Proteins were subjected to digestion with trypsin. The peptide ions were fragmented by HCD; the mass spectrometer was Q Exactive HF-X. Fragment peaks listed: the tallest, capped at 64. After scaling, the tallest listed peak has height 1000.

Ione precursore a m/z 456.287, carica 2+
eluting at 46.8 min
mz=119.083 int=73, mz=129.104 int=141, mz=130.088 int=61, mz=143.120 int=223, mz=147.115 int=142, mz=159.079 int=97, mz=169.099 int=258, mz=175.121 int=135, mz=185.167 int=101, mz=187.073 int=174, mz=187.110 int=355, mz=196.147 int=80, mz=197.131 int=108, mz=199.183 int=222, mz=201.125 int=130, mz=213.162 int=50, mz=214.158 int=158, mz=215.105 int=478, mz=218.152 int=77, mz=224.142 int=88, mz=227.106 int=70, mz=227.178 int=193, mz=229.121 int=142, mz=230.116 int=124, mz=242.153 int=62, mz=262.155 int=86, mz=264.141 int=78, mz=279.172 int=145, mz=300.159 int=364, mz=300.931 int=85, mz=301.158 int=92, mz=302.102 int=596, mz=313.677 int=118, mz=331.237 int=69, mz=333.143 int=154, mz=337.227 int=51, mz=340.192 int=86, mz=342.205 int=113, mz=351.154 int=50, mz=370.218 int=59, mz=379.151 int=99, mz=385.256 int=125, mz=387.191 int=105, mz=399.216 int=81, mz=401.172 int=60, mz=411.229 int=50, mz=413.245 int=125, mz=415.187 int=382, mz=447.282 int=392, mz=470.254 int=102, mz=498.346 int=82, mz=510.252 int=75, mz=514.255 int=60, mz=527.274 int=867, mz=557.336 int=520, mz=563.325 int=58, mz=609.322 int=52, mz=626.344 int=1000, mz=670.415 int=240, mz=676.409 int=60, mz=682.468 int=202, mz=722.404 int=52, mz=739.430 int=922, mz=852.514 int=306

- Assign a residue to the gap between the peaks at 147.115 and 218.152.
  Between the peaks lies a gap of 71.037, matching alanine (A), for which the residue mass is 71.037.

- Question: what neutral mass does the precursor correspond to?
  910.559 Da, from (m/z − 1.00728) × 2.

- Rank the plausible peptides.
  QLLPELAK
ID confidence: 99%

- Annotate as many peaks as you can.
  129.10,y1-H2O
130.09,y1-NH3
147.12,y1
201.13,y2-NH3
214.16,a2
218.15,y2
224.14,b2-H2O
242.15,b2
279.17,y5(2+)
331.24,y3
337.23,b3-H2O
447.28,p-H2O(2+)
557.34,y5
563.33,b5-H2O
670.42,y6
676.41,b6-H2O
Probable co-eluting peptide: VDADLIIVGAHSR (3+, m/z 455.93): y1 175.12, b2 215.11, y2 262.16, y3 399.22, b4 401.17, y4 470.25, b5 514.26, y5 527.27, y6 626.34, y7 739.43, y8 852.51